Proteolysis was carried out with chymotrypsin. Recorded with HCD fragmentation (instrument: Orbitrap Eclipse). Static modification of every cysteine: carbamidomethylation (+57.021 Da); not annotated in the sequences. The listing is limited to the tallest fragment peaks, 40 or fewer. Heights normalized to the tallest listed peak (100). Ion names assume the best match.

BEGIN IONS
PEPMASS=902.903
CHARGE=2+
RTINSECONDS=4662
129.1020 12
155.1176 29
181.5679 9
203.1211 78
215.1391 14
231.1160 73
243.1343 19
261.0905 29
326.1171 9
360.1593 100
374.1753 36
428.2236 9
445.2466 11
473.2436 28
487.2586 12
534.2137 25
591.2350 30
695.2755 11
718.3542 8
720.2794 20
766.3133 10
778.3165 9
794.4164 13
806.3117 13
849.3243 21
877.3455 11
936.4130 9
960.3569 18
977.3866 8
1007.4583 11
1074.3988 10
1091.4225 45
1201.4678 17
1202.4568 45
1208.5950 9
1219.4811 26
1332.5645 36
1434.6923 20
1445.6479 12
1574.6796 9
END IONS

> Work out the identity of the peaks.
a2 203.1211 | internal EL-CO 215.1391 | b2 231.1160 | internal EL 243.1343 | internal ME 261.0905 | y2 326.1171 | b3 360.1593 | internal MEL 374.1753 | a4 445.2466 | b4 473.2436 | internal MELL 487.2586 | y4 534.2137 | y5 591.2350 | y6 720.2794 | y7 849.3243 | y8-NH3 960.3569 | y8 977.3866 | y9-NH3 1074.3988 | y9 1091.4225 | y10-H2O 1201.4678 | y10-NH3 1202.4568 | y10 1219.4811 | y11 1332.5645 | y12 1445.6479 | y13 1574.6796

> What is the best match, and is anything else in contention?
{"VMELLQNQEEGHACF": "99%"}

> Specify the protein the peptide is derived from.
Enhancer of mRNA-decapping protein 4 (EDC4, Q6P2E9), residues 433 to 447.